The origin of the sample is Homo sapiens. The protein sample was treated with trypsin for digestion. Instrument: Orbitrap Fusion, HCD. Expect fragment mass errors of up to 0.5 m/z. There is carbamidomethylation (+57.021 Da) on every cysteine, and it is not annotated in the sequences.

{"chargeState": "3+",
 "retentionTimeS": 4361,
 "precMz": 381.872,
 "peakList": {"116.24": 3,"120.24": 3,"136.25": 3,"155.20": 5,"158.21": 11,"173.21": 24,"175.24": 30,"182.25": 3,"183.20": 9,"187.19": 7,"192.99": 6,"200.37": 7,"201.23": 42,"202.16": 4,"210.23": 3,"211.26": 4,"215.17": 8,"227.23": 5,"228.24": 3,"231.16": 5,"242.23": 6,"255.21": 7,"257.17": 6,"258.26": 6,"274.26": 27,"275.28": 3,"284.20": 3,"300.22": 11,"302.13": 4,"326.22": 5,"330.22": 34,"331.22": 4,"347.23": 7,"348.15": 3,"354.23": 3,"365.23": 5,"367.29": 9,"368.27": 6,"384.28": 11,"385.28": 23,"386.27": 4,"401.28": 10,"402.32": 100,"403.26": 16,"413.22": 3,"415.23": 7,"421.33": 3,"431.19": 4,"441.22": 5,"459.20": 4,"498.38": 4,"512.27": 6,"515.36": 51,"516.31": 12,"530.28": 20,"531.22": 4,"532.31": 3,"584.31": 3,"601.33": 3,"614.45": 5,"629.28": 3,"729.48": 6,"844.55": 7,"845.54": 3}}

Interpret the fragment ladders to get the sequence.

Neutral precursor mass: 1142.594 Da, from m/z 381.872 at charge 3+.

With water plus a proton (19.018) as the starting point, the y ladder from the C-terminus reads:
y1 175.24: +156.22 = R
y2 274.26: +99.02 = V
y3 402.32: +128.06 = K/Q
y4 515.36: +113.04 = L/I
y5 614.45: +99.09 = V
y6 729.48: +115.03 = D
y7 844.55: +115.07 = D
The whole peptide (MH+) lies 299.05 above the last y ion, matching possibly L/I + W (order not shown)

b series read N-terminus first; origin at a proton (1.007):
b2 201.23: +200.22 = possibly A + E, or L/I + S, or T + V (order not shown)
b3 300.22: +98.99 = V
b4 415.23: +115.01 = D
b5 530.28: +115.05 = D
b6 629.28: +99.00 = V

Combined: [gap 200.22]VDDVL(K/Q)VR. These steps give only the mass of each gap. Any L could be I.

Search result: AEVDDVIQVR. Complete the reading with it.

200.22 = AE (calculated 200.080)
Whole peptide: calculated 1142.593 Da, measured 1142.594.

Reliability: very high
Ions assigned: y1+ (175.24) | y2+ (274.26) | y3+ (402.32) | y4+ (515.36) | y5+ (614.45) | y6+ (729.48) | y6++ (365.23) | y7+ (844.55) | b2+ (201.23) | b3+ (300.22) | b4+ (415.23) | b5+ (530.28) | b6+ (629.28) | y1-NH3+ (158.21) | y3-H2O+ (384.28) | y3-NH3+ (385.28) | y4-NH3+ (498.38) | b2-H2O+ (183.20) | b5-H2O+ (512.27) | a2+ (173.21) | y3-NH3+ isotope (386.27) | y3+ isotope (403.26) | y4+ isotope (516.31) | b5+ isotope (531.22) | y7+ isotope (845.54)